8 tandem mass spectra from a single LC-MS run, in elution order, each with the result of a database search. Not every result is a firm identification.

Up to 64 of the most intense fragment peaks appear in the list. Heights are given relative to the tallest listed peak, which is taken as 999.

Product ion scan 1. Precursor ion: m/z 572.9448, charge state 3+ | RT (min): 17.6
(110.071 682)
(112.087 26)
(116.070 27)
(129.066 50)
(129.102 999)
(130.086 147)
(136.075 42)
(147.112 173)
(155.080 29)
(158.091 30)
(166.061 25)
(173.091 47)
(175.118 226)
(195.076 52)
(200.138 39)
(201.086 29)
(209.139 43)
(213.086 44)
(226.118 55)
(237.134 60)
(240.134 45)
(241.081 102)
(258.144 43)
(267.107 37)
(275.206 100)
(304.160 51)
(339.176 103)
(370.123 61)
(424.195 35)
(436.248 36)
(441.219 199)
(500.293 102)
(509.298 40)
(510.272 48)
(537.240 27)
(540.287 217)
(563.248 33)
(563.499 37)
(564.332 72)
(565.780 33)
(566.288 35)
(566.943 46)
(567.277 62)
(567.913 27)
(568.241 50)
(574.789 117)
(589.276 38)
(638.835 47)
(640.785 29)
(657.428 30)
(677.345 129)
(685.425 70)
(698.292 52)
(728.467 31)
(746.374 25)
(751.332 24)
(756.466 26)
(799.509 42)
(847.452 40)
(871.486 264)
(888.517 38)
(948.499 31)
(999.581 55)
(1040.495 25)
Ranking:
1. EE[-18.0106]EAKEATGLHVHER	0.30
2. E[-18.0106]EEAKEATGLHVHER	0.30
3. EEE[-18.0106]AKEATGLHVHER	0.30
The doubt is over which residue is modified.
Identified fragments for the first candidate:
110.071 imm(H)
112.087 imm(R-NH3)
155.080 internal-AT-H2O
158.091 y1-NH3
173.091 internal-AT
175.118 y1
200.138 internal-AK
201.086 internal-EA
209.139 internal-HV-CO
213.086 a2
237.134 internal-HV
240.134 internal-KE-H2O
241.081 b2
258.144 internal-KE
267.107 internal-HE
304.160 y2
339.176 y5 2+
370.123 b3
424.195 y3-NH3
441.219 y3
510.272 y9 2+
540.287 y4
565.780 y10-H2O 2+
566.943 prec-H2O 3+
567.277 prec-NH3 3+
574.789 y10 2+
589.276 b11 2+
638.835 y11 2+
677.345 y5
698.292 b6
847.452 y7
948.499 y8
1040.495 b10

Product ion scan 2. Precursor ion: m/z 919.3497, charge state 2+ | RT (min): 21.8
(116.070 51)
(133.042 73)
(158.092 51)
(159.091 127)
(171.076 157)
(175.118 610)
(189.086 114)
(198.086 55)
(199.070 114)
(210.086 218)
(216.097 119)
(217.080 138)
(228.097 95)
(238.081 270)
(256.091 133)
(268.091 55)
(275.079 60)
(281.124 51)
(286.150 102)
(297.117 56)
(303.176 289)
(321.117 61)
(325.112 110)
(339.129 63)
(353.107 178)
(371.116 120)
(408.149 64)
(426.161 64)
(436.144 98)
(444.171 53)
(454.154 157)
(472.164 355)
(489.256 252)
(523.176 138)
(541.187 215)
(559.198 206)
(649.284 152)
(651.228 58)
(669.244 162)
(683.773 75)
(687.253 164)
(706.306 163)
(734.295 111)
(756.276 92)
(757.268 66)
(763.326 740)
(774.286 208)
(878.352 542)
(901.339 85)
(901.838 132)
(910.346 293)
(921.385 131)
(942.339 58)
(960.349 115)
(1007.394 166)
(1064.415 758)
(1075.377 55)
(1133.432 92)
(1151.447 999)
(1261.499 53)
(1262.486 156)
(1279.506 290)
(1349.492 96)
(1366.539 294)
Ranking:
1. D[-18.0106]GTDTSQSGEDGGC[+57.0215]WQR	0.50
2. DGT[-18.0106]DTSQSGEDGGC[+57.0215]WQR	0.40
3. another sequence or form	0.10
The doubt is over which residue is modified.
Identified fragments for the first candidate:
133.042 imm(C(cam))
158.092 y1-NH3
159.091 imm(W)
171.076 internal-TS-H2O
175.118 y1
189.086 internal-TS
198.086 internal-SQ-H2O
199.070 internal-TD-H2O
216.097 internal-SQ
217.080 internal-TD
228.097 a3
238.081 b3-H2O
256.091 b3
275.079 internal-GGC[+57.0215]
286.150 y2-NH3
303.176 y2
353.107 b4-H2O
371.116 b4
444.171 a5
454.154 b5-H2O
472.164 b5
489.256 y3
541.187 b6-H2O
559.198 b6
649.284 y4
669.244 b7-H2O
683.773 y12 2+
687.253 b7
706.306 y5
734.295 y13 2+
756.276 b8-H2O
763.326 y6
774.286 b8
878.352 y7
910.346 prec-H2O 2+
942.339 b10-H2O
960.349 b10
1007.394 y8
1064.415 y9
1075.377 b11
1133.432 y10-H2O
1151.447 y10
1261.499 y11-H2O
1262.486 y11-NH3
1279.506 y11
1366.539 y12

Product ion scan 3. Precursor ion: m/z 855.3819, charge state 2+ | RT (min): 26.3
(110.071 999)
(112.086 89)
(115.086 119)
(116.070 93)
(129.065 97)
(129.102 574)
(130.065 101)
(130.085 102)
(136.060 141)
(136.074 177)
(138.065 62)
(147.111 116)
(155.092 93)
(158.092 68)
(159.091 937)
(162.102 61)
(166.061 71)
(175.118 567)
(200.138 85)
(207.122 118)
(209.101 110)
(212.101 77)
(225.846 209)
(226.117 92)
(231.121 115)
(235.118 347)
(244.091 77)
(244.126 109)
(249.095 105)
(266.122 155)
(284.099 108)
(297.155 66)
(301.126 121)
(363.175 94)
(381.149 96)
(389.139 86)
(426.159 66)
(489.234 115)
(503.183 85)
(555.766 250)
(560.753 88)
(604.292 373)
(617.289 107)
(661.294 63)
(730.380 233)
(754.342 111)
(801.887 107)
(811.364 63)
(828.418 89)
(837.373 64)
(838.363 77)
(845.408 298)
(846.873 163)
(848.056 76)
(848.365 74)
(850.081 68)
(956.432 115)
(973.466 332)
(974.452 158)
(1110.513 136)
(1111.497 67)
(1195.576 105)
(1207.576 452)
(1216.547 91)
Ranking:
1. SDWNPHQDLQAQDR	0.99
Matched intensity: 62%
Identified fragments:
110.071 imm(H)
112.086 imm(R-NH3)
158.092 y1-NH3
159.091 imm(W)
175.118 y1
207.122 internal-PH-CO
212.101 internal-NP
235.118 internal-PH
244.091 internal-QD
266.122 internal-HQ
301.126 internal-WN
363.175 internal-PHQ
381.149 internal-HQD
389.139 b3
489.234 y4
503.183 b4
555.766 y9 2+
604.292 y10 2+
617.289 y5
730.380 y6
754.342 y12 2+
845.408 y7
846.873 prec-NH3 2+
956.432 y8-NH3
973.466 y8
1110.513 y9
1207.576 y10

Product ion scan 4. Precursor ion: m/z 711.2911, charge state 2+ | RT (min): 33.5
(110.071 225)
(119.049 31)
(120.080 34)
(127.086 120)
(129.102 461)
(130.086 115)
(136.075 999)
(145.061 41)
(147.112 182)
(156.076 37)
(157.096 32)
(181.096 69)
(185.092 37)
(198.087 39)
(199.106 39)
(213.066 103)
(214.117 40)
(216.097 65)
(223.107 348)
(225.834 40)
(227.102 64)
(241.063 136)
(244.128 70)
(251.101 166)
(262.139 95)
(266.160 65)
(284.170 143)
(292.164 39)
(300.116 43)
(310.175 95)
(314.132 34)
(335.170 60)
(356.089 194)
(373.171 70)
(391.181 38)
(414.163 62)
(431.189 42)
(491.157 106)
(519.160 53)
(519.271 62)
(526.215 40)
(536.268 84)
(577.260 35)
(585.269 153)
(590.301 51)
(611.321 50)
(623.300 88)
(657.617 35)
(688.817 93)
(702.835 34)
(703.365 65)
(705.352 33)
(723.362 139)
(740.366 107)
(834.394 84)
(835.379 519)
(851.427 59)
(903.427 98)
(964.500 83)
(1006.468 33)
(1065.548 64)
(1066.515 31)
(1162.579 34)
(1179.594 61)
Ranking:
1. C[+39.9949]PDYYENNVHK	0.75
2. another sequence or form	0.25
Identified fragments:
110.071 imm(H)
129.102 y1-H2O
130.086 y1-NH3
136.075 imm(Y)
147.112 y1
213.066 a2
241.063 b2
266.160 y2-H2O
284.170 y2
356.089 b3
611.321 y5
740.366 y6
903.427 y7

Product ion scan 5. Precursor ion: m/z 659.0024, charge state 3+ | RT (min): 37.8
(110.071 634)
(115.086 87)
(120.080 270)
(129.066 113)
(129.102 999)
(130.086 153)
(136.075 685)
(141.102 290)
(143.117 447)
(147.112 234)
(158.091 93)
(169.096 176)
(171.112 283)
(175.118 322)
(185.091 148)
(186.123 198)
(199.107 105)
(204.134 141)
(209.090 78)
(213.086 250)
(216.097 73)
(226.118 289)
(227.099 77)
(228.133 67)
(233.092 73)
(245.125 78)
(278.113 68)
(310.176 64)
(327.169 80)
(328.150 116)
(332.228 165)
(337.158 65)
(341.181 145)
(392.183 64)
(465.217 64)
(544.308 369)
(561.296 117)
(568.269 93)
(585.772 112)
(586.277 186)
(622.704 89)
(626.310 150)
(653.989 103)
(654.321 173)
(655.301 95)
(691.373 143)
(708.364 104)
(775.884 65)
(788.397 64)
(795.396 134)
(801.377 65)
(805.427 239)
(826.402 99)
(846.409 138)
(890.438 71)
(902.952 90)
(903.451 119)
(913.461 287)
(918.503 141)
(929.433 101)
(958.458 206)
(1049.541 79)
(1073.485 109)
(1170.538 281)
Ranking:
1. AVIK[+57.0215]AQHPDYSFGELSR	0.40
2. AVIKAQH[+57.0215]PDYSFGELSR	0.30
3. another sequence or form	0.30
The doubt is over which residue is modified.
Identified fragments for the first candidate:
110.071 imm(H)
120.080 imm(F)
136.075 imm(Y)
143.117 a2
158.091 y1-NH3
171.112 b2
175.118 y1
245.125 y2-NH3
337.158 internal-AQH
561.296 y5
585.772 y10 2+
708.364 y6
795.396 y7
846.409 y14 2+
902.952 y15 2+
903.451 y15 2+ iso1
958.458 y8
1073.485 y9
1170.538 y10

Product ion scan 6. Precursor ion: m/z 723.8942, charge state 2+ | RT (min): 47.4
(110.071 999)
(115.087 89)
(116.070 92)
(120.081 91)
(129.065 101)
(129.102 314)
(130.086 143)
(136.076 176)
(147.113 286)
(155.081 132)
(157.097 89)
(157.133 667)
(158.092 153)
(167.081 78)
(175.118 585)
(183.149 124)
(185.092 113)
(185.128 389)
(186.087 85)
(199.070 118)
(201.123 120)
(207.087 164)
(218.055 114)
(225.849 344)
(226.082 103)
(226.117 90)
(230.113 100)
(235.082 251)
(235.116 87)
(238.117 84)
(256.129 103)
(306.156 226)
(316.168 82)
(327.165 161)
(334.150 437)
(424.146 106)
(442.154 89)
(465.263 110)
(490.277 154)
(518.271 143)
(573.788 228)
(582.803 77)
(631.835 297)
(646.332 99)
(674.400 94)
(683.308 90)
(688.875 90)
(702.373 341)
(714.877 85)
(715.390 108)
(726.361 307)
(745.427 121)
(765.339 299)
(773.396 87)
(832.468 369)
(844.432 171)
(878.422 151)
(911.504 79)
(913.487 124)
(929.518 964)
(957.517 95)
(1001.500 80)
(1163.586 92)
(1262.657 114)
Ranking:
1. AIVN[-17.0265]HPSAALMALR	0.70
2. another sequence or form	0.30
Identified fragments:
110.071 imm(H)
157.097 internal-PS-CO
157.133 a2
158.092 y1-NH3
167.081 internal-PS-H2O
175.118 y1
185.092 internal-PS
185.128 b2
207.087 internal-N[-17.0265]H-CO
230.113 internal-SAA
235.082 internal-N[-17.0265]H
238.117 internal-PSA-H2O
256.129 internal-PSA
316.168 internal-ALM
327.165 internal-PSAA
334.150 internal-VN[-17.0265]H
465.263 y9 2+
490.277 y4
518.271 b5
573.788 y11-NH3 2+
631.835 y12 2+
674.400 y6
715.390 prec-NH3 2+
745.427 y7
773.396 b8
832.468 y8
844.432 b9
911.504 y9-H2O
929.518 y9
957.517 b10
1163.586 y11
1262.657 y12

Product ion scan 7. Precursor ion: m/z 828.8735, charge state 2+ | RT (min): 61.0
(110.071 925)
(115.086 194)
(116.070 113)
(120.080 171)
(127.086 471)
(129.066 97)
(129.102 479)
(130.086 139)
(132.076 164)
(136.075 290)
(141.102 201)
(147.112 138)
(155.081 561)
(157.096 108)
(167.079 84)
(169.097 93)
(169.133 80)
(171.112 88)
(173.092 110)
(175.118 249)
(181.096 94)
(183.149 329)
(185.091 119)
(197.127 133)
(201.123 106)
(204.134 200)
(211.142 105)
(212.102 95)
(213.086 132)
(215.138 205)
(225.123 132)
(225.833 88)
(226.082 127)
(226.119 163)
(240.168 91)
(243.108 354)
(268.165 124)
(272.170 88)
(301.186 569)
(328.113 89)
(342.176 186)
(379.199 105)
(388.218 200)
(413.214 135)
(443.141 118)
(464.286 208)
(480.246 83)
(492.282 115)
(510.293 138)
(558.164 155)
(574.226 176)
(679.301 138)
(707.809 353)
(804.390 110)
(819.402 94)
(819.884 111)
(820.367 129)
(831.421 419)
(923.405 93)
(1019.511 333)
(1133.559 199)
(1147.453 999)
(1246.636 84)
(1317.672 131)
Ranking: not identified

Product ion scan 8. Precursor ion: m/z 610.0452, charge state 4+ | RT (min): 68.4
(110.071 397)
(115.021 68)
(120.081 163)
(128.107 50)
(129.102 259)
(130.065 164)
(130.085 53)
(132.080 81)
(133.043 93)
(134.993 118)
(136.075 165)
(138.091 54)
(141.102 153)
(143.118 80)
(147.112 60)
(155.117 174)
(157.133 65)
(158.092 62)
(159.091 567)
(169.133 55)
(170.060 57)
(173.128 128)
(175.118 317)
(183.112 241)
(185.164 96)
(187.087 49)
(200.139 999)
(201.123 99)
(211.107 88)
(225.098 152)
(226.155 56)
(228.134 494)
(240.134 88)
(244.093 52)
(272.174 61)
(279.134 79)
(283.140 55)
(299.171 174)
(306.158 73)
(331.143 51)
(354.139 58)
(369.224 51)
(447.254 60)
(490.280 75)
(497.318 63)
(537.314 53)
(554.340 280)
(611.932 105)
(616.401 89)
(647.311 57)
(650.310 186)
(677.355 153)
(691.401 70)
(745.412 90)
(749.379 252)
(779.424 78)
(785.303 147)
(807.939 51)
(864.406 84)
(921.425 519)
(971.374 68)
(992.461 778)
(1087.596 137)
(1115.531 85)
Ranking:
1. SHEGTSGEWIWESLFH[+57.0215]PPRK	0.25
2. another sequence or form	0.75
Identified fragments:
110.071 imm(H)
120.081 imm(F)
129.102 y1-H2O
130.085 y1-NH3
147.112 y1
159.091 imm(W)
225.098 b2
354.139 b3
497.318 y4
677.355 y10 2+
691.401 y5
785.303 b8
971.374 b9

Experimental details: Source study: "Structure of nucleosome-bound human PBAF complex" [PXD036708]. Source organism: Homo sapiens. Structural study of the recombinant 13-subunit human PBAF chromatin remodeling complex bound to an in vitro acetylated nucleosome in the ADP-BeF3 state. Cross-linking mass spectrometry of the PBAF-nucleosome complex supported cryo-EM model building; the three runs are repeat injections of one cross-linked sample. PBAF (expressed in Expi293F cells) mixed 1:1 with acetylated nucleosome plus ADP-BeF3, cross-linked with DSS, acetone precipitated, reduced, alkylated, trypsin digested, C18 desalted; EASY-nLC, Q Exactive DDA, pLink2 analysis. Sample details: strain: Expi293F; material: purified recombinant PBAF complex bound to acetylated nucleosome; treatment: DSS cross-linking with ADP-BeF3. Proteins were subjected to digestion with trypsin. Instrument: Q Exactive; fragmentation: HCD.